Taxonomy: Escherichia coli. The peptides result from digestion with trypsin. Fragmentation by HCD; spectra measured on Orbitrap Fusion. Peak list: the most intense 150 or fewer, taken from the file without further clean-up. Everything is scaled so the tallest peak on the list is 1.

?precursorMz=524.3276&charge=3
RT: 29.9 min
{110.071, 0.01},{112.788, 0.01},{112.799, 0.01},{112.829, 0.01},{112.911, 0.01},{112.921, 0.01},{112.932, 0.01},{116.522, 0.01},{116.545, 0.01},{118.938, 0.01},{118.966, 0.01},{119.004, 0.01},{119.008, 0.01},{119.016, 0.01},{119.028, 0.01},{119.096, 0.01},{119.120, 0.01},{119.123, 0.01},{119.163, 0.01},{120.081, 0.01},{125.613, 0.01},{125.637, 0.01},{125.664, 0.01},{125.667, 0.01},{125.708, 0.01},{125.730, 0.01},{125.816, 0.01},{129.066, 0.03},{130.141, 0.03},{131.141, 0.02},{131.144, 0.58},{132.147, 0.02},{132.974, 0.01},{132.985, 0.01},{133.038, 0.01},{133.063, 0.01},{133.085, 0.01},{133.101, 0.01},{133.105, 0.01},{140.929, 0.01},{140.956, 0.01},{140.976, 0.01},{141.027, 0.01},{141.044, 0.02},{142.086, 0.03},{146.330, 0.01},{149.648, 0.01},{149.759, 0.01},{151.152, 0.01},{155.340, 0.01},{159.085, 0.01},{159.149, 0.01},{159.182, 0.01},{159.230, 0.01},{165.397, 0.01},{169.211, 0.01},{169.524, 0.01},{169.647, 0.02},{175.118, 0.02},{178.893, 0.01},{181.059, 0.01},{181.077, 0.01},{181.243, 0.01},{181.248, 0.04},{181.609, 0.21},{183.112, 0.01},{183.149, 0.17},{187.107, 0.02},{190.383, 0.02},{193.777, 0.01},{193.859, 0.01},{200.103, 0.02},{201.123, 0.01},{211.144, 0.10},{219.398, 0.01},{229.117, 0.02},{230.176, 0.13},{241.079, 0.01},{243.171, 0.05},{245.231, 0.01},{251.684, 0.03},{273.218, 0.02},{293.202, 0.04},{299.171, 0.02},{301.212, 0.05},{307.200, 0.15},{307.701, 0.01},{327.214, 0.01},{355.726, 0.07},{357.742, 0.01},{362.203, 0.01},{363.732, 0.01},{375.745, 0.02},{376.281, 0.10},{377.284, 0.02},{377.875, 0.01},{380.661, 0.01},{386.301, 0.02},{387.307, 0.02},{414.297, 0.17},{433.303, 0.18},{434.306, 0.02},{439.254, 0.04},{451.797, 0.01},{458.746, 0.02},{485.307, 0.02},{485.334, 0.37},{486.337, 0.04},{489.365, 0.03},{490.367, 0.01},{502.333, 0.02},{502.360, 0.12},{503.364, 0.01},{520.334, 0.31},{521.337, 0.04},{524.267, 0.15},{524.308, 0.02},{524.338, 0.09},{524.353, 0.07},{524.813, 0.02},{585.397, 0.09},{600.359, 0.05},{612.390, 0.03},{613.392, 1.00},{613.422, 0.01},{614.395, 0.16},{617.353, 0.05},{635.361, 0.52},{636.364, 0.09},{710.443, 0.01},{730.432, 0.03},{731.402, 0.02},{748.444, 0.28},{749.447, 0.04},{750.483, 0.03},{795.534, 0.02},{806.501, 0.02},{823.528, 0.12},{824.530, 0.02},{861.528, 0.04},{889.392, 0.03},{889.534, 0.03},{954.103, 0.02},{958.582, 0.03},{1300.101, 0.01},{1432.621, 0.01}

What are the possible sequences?
[+229.1629]-ALAQPLIDSGK[+229.1629] [99%]

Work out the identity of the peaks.
b4 613.392 | reporter 131.144 | y4 635.361 | b3 485.334 | y3 520.334 | y5 748.444 | y2 433.303 | b2 414.297 | int(PL-CO) 183.149 | b4 isotope 614.395 | b6 823.528 | int(PL) 211.144 | y1 376.281 | a4 585.397 | y4 isotope 636.364 | b1 301.212 | y4-H2O 617.353 | b3 isotope 486.337 | y5 isotope 749.447 | y6 861.528 | y3 isotope 521.337 | y7 958.582 | y5-H2O 730.432 | reporter 130.141 | a2 386.301 | a1 273.218 | b6 isotope 824.530 | reporter isotope 132.147 | int(AQ) 200.103 | reporter 131.141 | b6-NH3 806.501 | y3-H2O 502.333 | y1 isotope 377.284 | y2 isotope 434.306 | a6 795.534 | b5 710.443

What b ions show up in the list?
b1, b2, b3, b4, b5 and b6.

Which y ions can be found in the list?
y1, y2, y3, y4, y5, y6 and y7.